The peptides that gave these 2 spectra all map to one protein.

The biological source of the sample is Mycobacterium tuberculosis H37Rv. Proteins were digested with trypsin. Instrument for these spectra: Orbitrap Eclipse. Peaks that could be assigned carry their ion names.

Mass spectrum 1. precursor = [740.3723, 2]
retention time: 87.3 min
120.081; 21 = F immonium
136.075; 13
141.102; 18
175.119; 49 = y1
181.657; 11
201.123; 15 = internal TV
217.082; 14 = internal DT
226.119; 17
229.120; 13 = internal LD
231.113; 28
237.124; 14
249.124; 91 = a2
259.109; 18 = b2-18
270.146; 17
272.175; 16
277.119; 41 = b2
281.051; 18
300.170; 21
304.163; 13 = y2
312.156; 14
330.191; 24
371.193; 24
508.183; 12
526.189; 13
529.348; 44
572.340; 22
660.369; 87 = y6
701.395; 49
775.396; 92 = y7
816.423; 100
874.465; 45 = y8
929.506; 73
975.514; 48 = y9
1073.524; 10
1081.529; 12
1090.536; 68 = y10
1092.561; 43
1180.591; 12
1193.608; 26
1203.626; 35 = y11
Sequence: EFLDTVDGSVIER, 99%
Another precursor seems to contribute: SSITYIDGDAGILR (2+), giving 529.348: y5, 701.395: y7, 816.423: y8, 929.506: y9

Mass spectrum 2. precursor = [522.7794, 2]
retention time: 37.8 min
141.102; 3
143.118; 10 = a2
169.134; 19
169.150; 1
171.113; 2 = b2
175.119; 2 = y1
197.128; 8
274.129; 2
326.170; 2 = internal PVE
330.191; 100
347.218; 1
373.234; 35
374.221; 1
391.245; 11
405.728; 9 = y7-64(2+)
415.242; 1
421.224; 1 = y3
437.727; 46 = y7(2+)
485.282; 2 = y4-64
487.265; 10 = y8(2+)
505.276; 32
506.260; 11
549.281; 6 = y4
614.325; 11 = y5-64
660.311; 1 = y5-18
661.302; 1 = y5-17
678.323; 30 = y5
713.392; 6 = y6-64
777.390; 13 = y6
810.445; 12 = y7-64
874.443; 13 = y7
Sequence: AVPVEQM(+15.99)VR, 99%

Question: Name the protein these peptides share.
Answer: Probable acyl-CoA dehydrogenase FadE10 (fadE10, P9WQF7).

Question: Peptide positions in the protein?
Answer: EFLDTVDGSVIER (66-78), AVPVEQMVR (405-413).

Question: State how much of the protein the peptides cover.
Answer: 3% coverage, from 22 of 650 residues.